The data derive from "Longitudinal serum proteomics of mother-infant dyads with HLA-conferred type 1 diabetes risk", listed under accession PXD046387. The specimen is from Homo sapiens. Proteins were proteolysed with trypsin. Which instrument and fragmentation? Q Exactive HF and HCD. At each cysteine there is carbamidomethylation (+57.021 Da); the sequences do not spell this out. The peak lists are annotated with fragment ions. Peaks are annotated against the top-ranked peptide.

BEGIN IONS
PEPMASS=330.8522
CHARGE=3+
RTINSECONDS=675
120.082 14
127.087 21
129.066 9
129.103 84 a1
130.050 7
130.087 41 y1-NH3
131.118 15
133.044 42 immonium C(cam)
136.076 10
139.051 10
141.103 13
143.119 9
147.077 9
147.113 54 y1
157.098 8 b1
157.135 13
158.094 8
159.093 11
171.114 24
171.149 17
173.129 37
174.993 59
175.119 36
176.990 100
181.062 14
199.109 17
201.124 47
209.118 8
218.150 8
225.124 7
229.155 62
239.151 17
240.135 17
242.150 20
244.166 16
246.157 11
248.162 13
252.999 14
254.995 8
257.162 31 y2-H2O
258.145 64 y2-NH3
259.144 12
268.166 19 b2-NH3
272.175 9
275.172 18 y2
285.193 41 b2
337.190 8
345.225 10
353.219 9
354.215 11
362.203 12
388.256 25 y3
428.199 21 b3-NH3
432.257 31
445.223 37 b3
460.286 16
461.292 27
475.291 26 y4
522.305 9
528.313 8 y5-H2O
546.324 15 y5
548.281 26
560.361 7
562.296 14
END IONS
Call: (carb)-LKCASLQK
Est. probability: 75%
Other contenders: LK(carb)CASLQK, probability 15%
Too few site-determining ions to place the modification firmly.
Protein match: Albumin (ALB, P02768); Measured neutral mass: 989.535 Da